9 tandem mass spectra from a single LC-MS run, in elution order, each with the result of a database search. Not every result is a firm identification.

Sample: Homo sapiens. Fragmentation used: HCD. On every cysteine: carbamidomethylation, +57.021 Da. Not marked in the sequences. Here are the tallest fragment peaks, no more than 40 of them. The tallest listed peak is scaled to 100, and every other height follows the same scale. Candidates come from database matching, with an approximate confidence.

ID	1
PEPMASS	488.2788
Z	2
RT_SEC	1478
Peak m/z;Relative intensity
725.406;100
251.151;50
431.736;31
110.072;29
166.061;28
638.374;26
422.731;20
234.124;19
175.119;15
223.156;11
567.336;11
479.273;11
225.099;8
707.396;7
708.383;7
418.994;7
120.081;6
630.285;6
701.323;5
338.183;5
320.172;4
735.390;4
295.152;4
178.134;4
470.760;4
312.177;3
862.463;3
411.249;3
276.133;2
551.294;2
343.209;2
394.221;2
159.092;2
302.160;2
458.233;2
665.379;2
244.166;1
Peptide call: IHSAGVVHR (prob. 99%)
PTMs: none; Precursor mass error: +2.1 ppm
Fragment assignments:
m/z 110.072: H immonium
m/z 175.119: y1
m/z 223.156: a2
m/z 225.099: int(HS)
m/z 251.151: b2
m/z 295.152: y2-NH3
m/z 312.177: y2
m/z 320.172: b3-H2O
m/z 338.183: b3
m/z 394.221: y3-NH3
m/z 411.249: y3
m/z 422.731: y8-H2O(2+)
m/z 431.736: y8(2+)
m/z 479.273: parent-H2O(2+)
m/z 567.336: y5
m/z 638.374: y6
m/z 707.396: y7-H2O
m/z 708.383: y7-NH3
m/z 725.406: y7
m/z 862.463: y8

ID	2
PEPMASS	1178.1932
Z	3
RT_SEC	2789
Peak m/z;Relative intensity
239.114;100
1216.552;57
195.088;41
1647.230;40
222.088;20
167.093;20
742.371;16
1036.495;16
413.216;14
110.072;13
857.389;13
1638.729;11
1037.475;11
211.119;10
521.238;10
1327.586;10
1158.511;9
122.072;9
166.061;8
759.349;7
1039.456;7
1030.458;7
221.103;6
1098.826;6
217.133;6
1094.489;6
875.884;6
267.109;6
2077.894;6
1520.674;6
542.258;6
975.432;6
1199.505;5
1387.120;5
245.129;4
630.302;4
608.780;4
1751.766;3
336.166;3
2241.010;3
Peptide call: THPFFEPFRDPEEETEAQQPFDDSLEHEK with an M+1 precursor (prob. 90%)
PTMs: none
Fragment assignments:
m/z 110.072: H immonium
m/z 211.119: a2
m/z 217.133: int(PF-CO)
m/z 221.103: b2-H2O
m/z 239.114: b2
m/z 245.129: int(PF)
m/z 267.109: int(EH)
m/z 336.166: b3
m/z 413.216: y3
m/z 521.238: int(PFFE)
m/z 542.258: y4
m/z 608.780: y10(2+)
m/z 630.302: b5
m/z 742.371: y6
m/z 759.349: b6
m/z 857.389: y7
m/z 1030.458: b17(2+)
m/z 1094.489: b18(2+)
m/z 1158.511: b19(2+)
m/z 1216.552: y10
m/z 1327.586: y11-NH3
m/z 1387.120: y23(2+)
m/z 1638.729: y27-NH3(2+)
m/z 1647.230: y27(2+)

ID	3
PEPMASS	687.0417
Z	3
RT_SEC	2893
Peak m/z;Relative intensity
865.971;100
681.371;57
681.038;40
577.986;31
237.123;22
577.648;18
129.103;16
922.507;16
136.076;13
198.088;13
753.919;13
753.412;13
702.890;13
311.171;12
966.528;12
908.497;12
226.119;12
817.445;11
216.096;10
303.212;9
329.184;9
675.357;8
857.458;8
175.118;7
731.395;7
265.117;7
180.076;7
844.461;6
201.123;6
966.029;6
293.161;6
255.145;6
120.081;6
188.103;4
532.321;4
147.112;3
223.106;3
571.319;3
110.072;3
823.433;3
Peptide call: QSLPQTPRKDFTQLFPR (prob. 99%)
PTMs: none; Precursor mass error: +1.1 ppm
Fragment assignments:
m/z 120.081: F immonium
m/z 175.118: y1
m/z 188.103: a2
m/z 198.088: b2-H2O
m/z 201.123: int(SL)
m/z 216.096: b2
m/z 226.119: int(PQ)
m/z 255.145: y2-NH3
m/z 311.171: b3-H2O
m/z 329.184: b3
m/z 532.321: y4
m/z 577.648: y14(3+)
m/z 577.986: y14(3+) iso1
m/z 681.038: parent-H2O(3+)
m/z 681.371: parent-NH3(3+)
m/z 702.890: y11(2+)
m/z 753.412: y12(2+)
m/z 753.919: y12(2+) iso1
m/z 817.445: y13(2+)
m/z 857.458: y14-NH3(2+)
m/z 865.971: y14(2+)
m/z 908.497: b8
m/z 922.507: y15(2+)
m/z 966.029: y16(2+)
m/z 966.528: y16(2+) iso1

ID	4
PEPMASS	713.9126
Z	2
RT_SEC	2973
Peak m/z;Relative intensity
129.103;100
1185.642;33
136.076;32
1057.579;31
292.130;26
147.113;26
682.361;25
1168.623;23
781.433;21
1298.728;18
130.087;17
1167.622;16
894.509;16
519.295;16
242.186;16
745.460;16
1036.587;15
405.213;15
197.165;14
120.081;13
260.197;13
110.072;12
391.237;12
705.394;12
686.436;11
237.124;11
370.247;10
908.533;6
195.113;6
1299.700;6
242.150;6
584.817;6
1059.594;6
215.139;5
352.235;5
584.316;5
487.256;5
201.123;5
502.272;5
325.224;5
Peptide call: KIQYLVYQMLK (prob. 99%)
PTMs: none; Precursor mass error: +3.7 ppm
Fragment assignments:
m/z 129.103: y1-H2O
m/z 130.087: y1-NH3
m/z 136.076: Y immonium
m/z 147.113: y1
m/z 242.150: int(IQ)
m/z 242.186: b2
m/z 260.197: y2
m/z 292.130: int(QY)
m/z 352.235: b3-H2O
m/z 370.247: b3
m/z 391.237: y3
m/z 405.213: int(IQY)
m/z 502.272: y4-NH3
m/z 519.295: y4
m/z 584.316: b9(2+)
m/z 584.817: y9-NH3(2+)
m/z 682.361: y5
m/z 705.394: parent-NH3(2+)
m/z 745.460: b6
m/z 781.433: y6
m/z 894.509: y7
m/z 908.533: b7
m/z 1036.587: b8
m/z 1057.579: y8
m/z 1167.622: b9
m/z 1168.623: y9-NH3
m/z 1185.642: y9
m/z 1298.728: y10

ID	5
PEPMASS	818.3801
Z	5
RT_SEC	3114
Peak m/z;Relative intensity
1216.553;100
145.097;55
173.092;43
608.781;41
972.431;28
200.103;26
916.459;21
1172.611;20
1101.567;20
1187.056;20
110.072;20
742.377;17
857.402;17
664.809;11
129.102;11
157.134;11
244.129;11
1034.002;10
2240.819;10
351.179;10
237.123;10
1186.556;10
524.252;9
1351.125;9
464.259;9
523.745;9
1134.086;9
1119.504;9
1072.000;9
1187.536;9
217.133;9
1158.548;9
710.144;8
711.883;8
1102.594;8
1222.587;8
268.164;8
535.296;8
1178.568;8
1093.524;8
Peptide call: TAAQALTHPFFEPFRDPEEETEAQQPFDDSLEHEK with an M+1 precursor (prob. 55%)
Fragment assignments:
m/z 110.072: H immonium
m/z 129.102: y1-H2O
m/z 145.097: a2
m/z 173.092: b2
m/z 200.103: int(AQ)
m/z 244.129: b3
m/z 524.252: y4-H2O
m/z 608.781: y10(2+)
m/z 742.377: y6
m/z 857.402: y7
m/z 972.431: y8
m/z 1119.504: y9
m/z 1216.553: y10

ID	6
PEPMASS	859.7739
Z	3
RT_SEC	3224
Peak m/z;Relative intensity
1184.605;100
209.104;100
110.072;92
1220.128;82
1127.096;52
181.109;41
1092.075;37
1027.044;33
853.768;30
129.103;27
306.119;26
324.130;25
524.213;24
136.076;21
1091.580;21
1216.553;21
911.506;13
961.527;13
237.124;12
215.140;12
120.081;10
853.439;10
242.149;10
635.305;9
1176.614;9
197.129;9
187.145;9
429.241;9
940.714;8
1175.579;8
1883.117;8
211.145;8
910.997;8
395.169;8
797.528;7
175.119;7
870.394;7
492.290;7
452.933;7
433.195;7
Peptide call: HADAEMTGYVVTRWYRAPEVIL (prob. 60%)
Fragment assignments:
m/z 110.072: H immonium
m/z 136.076: Y immonium
m/z 181.109: a2
m/z 209.104: b2
m/z 306.119: b3-H2O
m/z 324.130: b3
m/z 395.169: b4
m/z 524.213: b5
m/z 853.768: parent-H2O(3+)
m/z 911.506: y15(2+)
m/z 1092.075: y18(2+)

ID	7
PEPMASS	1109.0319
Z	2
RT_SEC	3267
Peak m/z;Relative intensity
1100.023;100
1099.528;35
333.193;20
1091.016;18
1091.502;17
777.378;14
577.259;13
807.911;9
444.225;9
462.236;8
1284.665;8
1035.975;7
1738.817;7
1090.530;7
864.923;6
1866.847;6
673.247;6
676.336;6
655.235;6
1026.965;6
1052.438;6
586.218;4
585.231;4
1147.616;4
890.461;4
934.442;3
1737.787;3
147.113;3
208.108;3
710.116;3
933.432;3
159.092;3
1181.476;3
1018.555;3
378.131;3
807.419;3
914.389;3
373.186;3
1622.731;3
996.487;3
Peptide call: QPFDDSLEHEKLTVDEWK with an M+1 precursor (prob. 90%)
PTMs: none
Fragment assignments:
m/z 147.113: y1
m/z 159.092: W immonium
m/z 208.108: b2-H2O
m/z 333.193: y2
m/z 373.186: b3
m/z 378.131: int(FDD)
m/z 444.225: y3-H2O
m/z 462.236: y3
m/z 577.259: y4
m/z 585.231: b5-H2O
m/z 586.218: b5-NH3
m/z 673.247: b6-NH3
m/z 676.336: y5
m/z 777.378: y6
m/z 807.419: y13(2+)
m/z 864.923: y14(2+)
m/z 890.461: y7
m/z 914.389: b8-H2O
m/z 933.432: b16-H2O(2+)
m/z 1018.555: y8
m/z 1026.965: b17-NH3(2+)
m/z 1035.975: y17-NH3(2+)
m/z 1052.438: b9-NH3
m/z 1099.528: parent-H2O(2+)
m/z 1100.023: parent-NH3(2+)
m/z 1147.616: y9
m/z 1181.476: b10-NH3
m/z 1284.665: y10
m/z 1737.787: b15-NH3
m/z 1866.847: b16-NH3

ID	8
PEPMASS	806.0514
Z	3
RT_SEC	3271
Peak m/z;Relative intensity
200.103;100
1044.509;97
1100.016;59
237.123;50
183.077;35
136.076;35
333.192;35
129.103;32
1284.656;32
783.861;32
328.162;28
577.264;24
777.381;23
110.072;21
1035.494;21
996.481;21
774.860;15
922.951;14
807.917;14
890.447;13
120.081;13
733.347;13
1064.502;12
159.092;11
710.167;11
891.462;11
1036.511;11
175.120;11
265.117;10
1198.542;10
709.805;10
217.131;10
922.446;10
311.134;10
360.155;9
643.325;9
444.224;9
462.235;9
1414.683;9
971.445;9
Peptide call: AQQPFDDSLEHEKLTVDEWK with an M+1 precursor (prob. 80%) / AQQ[Deamidated]PFDDSLEHEKLTVDEWK (prob. 10%)
Either deamidation, or the instrument picked a heavier isotope.
Fragment assignments (top candidate):
m/z 110.072: H immonium
m/z 120.081: F immonium
m/z 129.103: y1-H2O
m/z 159.092: W immonium
m/z 183.077: b2-NH3
m/z 200.103: b2
m/z 311.134: b3-NH3
m/z 328.162: b3
m/z 333.192: y2
m/z 360.155: int(PFD)
m/z 444.224: y3-H2O
m/z 462.235: y3
m/z 577.264: y4
m/z 777.381: y6
m/z 890.447: y7
m/z 922.446: y15(2+)
m/z 922.951: y15(2+) iso1
m/z 1035.494: y17-H2O(2+)
m/z 1044.509: y17(2+)
m/z 1100.016: y18-NH3(2+)
m/z 1284.656: y10

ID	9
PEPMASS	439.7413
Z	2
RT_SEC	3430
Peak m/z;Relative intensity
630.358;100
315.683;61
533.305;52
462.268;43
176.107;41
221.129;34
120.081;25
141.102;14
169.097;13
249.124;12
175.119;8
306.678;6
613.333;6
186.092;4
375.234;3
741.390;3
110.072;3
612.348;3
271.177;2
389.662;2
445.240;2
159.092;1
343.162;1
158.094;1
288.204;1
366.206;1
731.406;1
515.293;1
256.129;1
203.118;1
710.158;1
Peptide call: FTPASSLR (prob. 99%)
PTMs: none; Precursor mass error: +2.6 ppm
Fragment assignments:
m/z 120.081: F immonium
m/z 141.102: int(PA-CO)
m/z 158.094: y1-NH3
m/z 169.097: int(PA)
m/z 175.119: y1
m/z 221.129: a2
m/z 249.124: b2
m/z 256.129: int(PAS)
m/z 271.177: y2-NH3
m/z 288.204: y2
m/z 306.678: y6-H2O(2+)
m/z 315.683: y6(2+)
m/z 343.162: int(PASS)
m/z 366.206: y7(2+)
m/z 375.234: y3
m/z 445.240: y4-NH3
m/z 462.268: y4
m/z 515.293: y5-H2O
m/z 533.305: y5
m/z 612.348: y6-H2O
m/z 613.333: y6-NH3
m/z 630.358: y6
m/z 731.406: y7